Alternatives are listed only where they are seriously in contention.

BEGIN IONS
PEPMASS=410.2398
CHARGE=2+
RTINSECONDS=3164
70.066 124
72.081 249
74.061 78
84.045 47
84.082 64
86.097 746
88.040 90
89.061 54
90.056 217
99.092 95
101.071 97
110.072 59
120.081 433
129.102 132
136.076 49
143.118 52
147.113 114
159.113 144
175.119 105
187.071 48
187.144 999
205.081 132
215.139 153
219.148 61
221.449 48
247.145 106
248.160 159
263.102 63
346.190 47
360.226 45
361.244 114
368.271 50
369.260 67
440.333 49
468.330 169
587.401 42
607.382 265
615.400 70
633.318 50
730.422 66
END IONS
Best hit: RLVVFDA, probability 90%
Molecular formula: C38H62N10O10 | Precursor error: +0.0 ppm | Intensity explained: 41% | Bond coverage: 4 of 6 | Source protein: DNA-directed RNA polymerases I, II, and III subunit RPABC4 (POLR2K, P53803) | Protein positions: 51-57 | Measured neutral mass: 818.465 Da
Matched peaks:
72.081 → immonium V
86.097 → immonium L/I
88.040 → immonium D
90.056 → y1
120.081 → immonium F
187.071 → y2-H2O
205.081 → y2
369.260 → b3
440.333 → a4
468.330 → b4
587.401 → a5
615.400 → b5
730.422 → b6

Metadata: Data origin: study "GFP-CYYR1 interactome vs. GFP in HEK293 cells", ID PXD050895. Source species: Homo sapiens. Experimental condition: strain: HEK293; material: cell lysate; extract: GFP-Trap affinity pull-down. enzyme=trypsin. Instrument: Q Exactive HF-X, HCD.